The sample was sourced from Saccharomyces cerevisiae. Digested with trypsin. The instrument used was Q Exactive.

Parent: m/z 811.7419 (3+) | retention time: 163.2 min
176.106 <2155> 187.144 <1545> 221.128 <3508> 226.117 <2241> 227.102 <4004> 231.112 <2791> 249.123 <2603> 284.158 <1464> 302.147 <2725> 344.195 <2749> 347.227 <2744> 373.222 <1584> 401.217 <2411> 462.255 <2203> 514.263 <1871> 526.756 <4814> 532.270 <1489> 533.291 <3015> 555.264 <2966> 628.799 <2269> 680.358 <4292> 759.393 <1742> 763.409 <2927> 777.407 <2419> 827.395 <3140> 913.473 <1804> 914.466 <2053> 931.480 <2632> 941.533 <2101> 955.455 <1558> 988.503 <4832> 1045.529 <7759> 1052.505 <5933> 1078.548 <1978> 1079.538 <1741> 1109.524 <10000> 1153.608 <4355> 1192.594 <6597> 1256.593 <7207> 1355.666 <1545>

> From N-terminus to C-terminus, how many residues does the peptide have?
22 amino acid residues.

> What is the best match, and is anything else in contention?
FTLSTINPGFVFGPQM[Oxidation]FADSLK (prob. 99%)

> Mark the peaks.
y10+ 1109.524 | y10-CH4SO+ 1045.529 | y11+ 1256.593 | y11-CH4SO+ 1192.594 | y9+ 1052.505 | y9-CH4SO+ 988.503 | y9++ 526.756 | y6+ 680.358 | a2+ 221.128 | y7+ 827.395 | y5+ 533.291 | y10++ 555.264 | b2-H2O+ 231.112 | b3-H2O+ 344.195 | y3+ 347.227 | internal-PGF 302.147 | b9+ 931.480 | b2+ 249.123 | b7+ 777.407 | internal-PGFV 401.217 | y11++ 628.799 | internal-PQ 226.117 | y4+ 462.255 | b9-NH3+ 914.466 | b10+ 1078.548 | b9-H2O+ 913.473 | b7-H2O+ 759.393 | y8+ 955.455 | y12+ 1355.666 | b5-H2O+ 532.270

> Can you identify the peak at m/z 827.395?
The peak at m/z 827.395 belongs to y7+, i.e. the last 7 residues (MFADSLK), charge 1+.

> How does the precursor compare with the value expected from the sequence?
Theoretical m/z 811.7435; mass error -2.0 ppm.